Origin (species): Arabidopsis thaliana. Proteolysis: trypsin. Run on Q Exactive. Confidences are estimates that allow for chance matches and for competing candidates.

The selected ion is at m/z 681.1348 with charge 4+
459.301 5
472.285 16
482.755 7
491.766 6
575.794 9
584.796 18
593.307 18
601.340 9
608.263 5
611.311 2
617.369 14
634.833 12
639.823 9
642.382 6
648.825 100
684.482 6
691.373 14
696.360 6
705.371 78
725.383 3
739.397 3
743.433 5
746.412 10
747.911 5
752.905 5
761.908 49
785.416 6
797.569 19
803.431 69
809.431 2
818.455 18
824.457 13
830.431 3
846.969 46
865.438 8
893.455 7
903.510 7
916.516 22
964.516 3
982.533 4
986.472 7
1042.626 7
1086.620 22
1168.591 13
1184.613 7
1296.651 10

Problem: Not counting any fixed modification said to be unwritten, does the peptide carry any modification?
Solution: Yes. To be listed: carbamidomethylation on E10.

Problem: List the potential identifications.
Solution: RLGHNFVGTE[+57.0215]QILLGLIGEGTGIAAK
P(correct): 0.90
Next best: n/a

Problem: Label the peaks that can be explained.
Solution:
- y5, 459.301
- b9-18(2+), 482.755
- b9(2+), 491.766
- b10-18(2+), 575.794
- b10(2+), 584.796
- y7, 617.369
- b11-18(2+), 639.823
- b11(2+), 648.825
- b12-18(2+), 696.360
- b12(2+), 705.371
- b6, 725.383
- y8, 746.412
- b13-18(2+), 752.905
- b13(2+), 761.908
- y9-18, 785.416
- y9, 803.431
- b14(2+), 818.455
- b7, 824.457
- b15(2+), 846.969
- b16(2+), 903.510
- y10, 916.516
- b9-18, 964.516
- b9, 982.533
- y12, 1086.620
- b10, 1168.591
- b11, 1296.651